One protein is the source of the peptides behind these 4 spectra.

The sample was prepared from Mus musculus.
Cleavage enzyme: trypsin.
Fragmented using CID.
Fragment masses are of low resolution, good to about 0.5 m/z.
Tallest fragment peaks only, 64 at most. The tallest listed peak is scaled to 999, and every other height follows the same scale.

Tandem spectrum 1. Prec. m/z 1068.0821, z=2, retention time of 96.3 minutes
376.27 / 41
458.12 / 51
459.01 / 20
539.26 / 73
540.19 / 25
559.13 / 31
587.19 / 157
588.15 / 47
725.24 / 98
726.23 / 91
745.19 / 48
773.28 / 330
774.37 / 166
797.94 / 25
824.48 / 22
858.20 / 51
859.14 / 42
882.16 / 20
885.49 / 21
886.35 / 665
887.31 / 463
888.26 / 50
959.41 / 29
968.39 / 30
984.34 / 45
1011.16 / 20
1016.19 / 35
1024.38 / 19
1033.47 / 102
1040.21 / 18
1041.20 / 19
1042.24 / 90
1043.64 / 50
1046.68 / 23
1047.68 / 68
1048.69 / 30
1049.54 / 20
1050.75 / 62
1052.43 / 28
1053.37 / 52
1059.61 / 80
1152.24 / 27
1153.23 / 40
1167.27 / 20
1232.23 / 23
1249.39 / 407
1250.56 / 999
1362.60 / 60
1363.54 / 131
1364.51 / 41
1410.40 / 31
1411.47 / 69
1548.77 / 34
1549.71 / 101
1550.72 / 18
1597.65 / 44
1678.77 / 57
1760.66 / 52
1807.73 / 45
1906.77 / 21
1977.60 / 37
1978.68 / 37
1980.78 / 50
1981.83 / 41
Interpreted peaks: y1 +K(tmt) = 376.27, y2 +Y = 539.26, y3 +W = 725.24, y4 +V = 824.48, y6 +SG = 968.39, y9 +PSP = 1249.39, y10 +L = 1362.60, y11 +W = 1548.77, b2 +(tmt)-VE = 458.12, b3 +E = 587.19, b4 +W = 773.28, b5 +L = 886.35, b7-H2O = 1052.43, b7-NH3 = 1053.37, a3 = 559.13, a4 = 745.19, b2 13C = 459.01, y2 13C = 540.19, b3 13C = 588.15, b4 13C = 774.37, b5 13C = 887.31
Candidate: (tmt)-VEEWLPSPSGVWYK(tmt)
Conf.: 99%

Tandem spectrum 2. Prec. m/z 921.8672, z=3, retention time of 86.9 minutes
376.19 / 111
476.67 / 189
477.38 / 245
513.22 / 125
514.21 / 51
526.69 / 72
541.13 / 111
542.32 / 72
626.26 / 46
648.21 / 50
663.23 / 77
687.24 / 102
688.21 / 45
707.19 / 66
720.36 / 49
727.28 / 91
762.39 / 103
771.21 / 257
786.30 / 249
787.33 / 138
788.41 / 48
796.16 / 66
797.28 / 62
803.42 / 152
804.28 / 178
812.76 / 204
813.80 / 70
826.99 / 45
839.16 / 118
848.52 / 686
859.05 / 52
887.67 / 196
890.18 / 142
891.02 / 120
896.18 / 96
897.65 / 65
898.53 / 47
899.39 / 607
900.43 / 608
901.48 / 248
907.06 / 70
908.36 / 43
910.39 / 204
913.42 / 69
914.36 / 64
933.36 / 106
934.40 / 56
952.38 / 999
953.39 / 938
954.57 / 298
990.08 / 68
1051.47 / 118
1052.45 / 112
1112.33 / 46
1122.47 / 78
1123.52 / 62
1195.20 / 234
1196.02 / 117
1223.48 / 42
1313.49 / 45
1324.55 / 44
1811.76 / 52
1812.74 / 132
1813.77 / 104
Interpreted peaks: y1 +K(tmt) = 376.19, y2 +H = 513.22, y3 +L = 626.26, y4 +T = 727.28, y6 +PQ = 952.38, y6^2 = 476.67, y7 +V = 1051.47, y8 +A = 1122.47, y9 +T = 1223.48, y10 +T = 1324.55, y10^2 = 663.23, y13^2 +SLQ = 826.99, y15^2 +PD = 933.36, b4 = 687.24, b5 +V = 786.30, b6 +I = 899.39, b11^2 = 720.36, b12^2 +T = 771.21, b15 +TAV = 1811.76, b13-H2O^2 or b13-NH3^2 = 812.76, y2 13C = 514.21, b4 13C = 688.21, b5 13C = 787.33, y8 13C = 1123.52
Candidate: (tmt)-MNLVVIPDSLQTTAVPQTLHK(tmt)
Conf.: 99%

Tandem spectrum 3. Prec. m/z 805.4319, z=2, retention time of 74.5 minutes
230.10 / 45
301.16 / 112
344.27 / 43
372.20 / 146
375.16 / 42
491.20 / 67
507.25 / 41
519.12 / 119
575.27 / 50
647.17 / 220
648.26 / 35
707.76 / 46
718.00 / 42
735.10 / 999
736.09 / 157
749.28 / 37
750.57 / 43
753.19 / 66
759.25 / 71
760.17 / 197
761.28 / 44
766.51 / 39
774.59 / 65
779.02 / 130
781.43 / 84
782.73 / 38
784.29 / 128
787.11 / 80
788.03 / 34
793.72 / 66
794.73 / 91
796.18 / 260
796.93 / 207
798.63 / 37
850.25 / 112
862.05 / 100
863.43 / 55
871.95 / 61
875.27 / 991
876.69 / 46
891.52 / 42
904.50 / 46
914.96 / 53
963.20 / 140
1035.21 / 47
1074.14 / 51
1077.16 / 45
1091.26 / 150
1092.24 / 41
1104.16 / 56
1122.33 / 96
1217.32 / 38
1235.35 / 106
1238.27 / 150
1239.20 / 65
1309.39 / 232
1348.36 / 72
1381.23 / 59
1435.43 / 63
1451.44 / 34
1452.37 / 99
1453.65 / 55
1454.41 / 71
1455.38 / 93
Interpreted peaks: y3 +LSR = 375.16, y5 +SI = 575.27, y6 +C(cam) = 735.10, y7 +D = 850.25, y8 +L = 963.20, y9 +Q = 1091.26, y10 +F = 1238.27, y11 +A = 1309.39, b1 +(tmt)-A = 301.16, b2 +A = 372.20, b3 +F = 519.12, b4 +Q = 647.17, b5 +L = 760.17, b6 +D = 875.27, b7 +C(cam) = 1035.21, b8 +S = 1122.33, b9 +I = 1235.35, b10 +L = 1348.36, b11 +S = 1435.43, b8-H2O = 1104.16, b9-H2O = 1217.32, a3 = 491.20, precursor-H2O^2 = 796.18, b4 13C = 648.26, y6 13C = 736.09, b5 13C = 761.28, y9 13C = 1092.24, y10 13C = 1239.20
Candidate: (tmt)-AAFQLDC(cam)SILSR
Conf.: 99%

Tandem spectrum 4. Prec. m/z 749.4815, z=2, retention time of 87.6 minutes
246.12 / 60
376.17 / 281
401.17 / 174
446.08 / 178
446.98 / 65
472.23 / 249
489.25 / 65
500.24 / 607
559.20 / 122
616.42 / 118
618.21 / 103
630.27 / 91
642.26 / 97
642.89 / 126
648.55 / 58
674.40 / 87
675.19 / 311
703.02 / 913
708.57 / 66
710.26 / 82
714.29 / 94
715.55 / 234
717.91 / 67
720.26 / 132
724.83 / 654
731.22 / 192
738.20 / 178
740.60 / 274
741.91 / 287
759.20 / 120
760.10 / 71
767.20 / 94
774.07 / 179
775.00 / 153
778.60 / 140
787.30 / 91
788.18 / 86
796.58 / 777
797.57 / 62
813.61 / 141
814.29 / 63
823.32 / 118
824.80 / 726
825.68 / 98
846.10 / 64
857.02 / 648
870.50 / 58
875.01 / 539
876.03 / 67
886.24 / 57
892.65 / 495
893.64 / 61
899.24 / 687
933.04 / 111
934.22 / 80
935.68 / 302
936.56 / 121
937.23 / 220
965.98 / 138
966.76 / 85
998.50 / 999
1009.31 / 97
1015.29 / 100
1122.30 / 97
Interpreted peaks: y1 +K(tmt) = 376.17, y2 +I = 489.25, y3 +W = 675.19, y6 +PLL = 998.50, b2 +(tmt)-NG = 401.17, b3 +V = 500.24, b5 +PL = 710.26, b6 +L = 823.32, a3 or y2-NH3 = 472.23, precursor-H2O^2 = 740.60
Candidate: (tmt)-NGVPLLWIK(tmt)
Conf.: 95%

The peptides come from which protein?
Immunoglobulin superfamily member 3 (Igsf3, Q6ZQA6).

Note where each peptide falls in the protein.
MNLVVIPDSLQTTAVPQTLHK (137-157), VEEWLPSPSGVWYK (920-933), AAFQLDCSILSR (968-979), NGVPLLWIK (1162-1170).

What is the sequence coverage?
Of the 1194 residues in the protein, the peptides cover 56, or 5%.